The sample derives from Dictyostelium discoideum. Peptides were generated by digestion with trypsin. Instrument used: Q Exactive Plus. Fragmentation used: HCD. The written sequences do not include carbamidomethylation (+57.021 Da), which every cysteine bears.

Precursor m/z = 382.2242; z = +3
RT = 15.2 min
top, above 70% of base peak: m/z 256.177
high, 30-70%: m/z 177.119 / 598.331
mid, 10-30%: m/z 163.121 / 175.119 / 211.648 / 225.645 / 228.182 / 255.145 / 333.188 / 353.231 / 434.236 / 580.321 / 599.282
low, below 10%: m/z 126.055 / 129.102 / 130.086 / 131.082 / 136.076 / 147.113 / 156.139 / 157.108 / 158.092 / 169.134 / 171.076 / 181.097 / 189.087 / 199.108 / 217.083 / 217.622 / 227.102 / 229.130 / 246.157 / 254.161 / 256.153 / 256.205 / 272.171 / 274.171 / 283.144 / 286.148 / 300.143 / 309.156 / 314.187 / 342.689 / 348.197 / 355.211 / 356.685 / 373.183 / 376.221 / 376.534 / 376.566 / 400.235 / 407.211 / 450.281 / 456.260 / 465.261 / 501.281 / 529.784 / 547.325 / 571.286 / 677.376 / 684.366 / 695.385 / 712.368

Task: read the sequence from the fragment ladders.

The 3+ precursor ion, m/z 382.2242, has neutral mass 1143.651 Da.

In the y series, reading runs from the C-terminus and begins at water plus a proton (19.018):
y1 175.119: +156.101 = R
y2 272.171: +97.052 = P
y3 400.235: +128.064 = Q
y4 501.281: +101.046 = T
y5 598.331: +97.050 = P
y6 695.385: +97.054 = P
Between the last y ion and the whole peptide (MH+): 449.27 = residues not identified by this step

The b series goes from the N-terminus, and its starting value is a proton (1.007):
b2 256.177: +255.170 = a gap, perhaps R + V
b3 353.231: +97.054 = P
b4 450.281: +97.050 = P

These singly charged ions give only part of the sequence: [255.170]PPPPTQPR.

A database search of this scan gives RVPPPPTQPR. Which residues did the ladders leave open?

255.170: RV, 255.170 by calculation
Whole peptide: calculated 1143.651 Da, measured 1143.651.

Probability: 99%
Peak annotations: 175.12 y(1) +R | 272.17 y(2) +P | 400.24 y(3) +Q | 501.28 y(4) +T | 598.33 y(5) +P | 695.39 y(6) +P | 348.20 y(6) 2+ | 256.18 b(2) +RV | 353.23 b(3) +P | 177.12 b(3) 2+ | 450.28 b(4) +P | 225.65 b(4) 2+ | 274.17 b(5) 2+ +P | 157.11 y(1)-H2O | 158.09 y(1)-NH3 | 254.16 y(2)-H2O | 255.15 y(2)-NH3 | 580.32 y(5)-H2O | 677.38 y(6)-H2O | 314.19 b(6)-NH3 2+ | 228.18 a(2) | 376.22 prec-H2O 3+ | 181.10 PT-H2O internal | 199.11 PT internal